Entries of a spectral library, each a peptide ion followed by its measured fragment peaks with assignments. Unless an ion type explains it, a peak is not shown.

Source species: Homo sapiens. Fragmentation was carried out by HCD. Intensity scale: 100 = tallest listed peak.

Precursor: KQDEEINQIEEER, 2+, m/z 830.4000
- 175.119,47% [y1]
- 228.135,4% [int. IN]
- 239.150,22% [b2-H2O]
- 240.134,24% [b2-NH3]
- 245.076,6% [int. DE]
- 257.161,8% [b2]
- 304.162,36% [y2]
- 355.163,6% [b3-NH3]
- 372.188,25% [b3]
- 374.123,4% [int. DEE]
- 433.205,20% [y3]
- 486.222,4% [int. EEIN]
- 501.231,7% [b4]
- 562.248,26% [y4]
- 630.272,14% [b5]
- 675.332,7% [y5]
- 743.356,18% [b6]
- 757.339,7% [y12-H2O++]
- 757.830,6% [y12-NH3++]
- 766.345,19% [y12++]
- 803.383,20% [y6]
- 821.383,34% [parent-H2O++]
- 821.882,100% [parent-NH3++]
- 917.432,51% [y7]
- 1030.522,36% [y8]
- 1098.540,6% [b9]
- 1159.576,31% [y9]
- 1288.601,29% [y10]
- 1356.636,8% [b11]
- 1403.630,73% [y11]
- 1531.690,31% [y12]
Match confidence: 0.99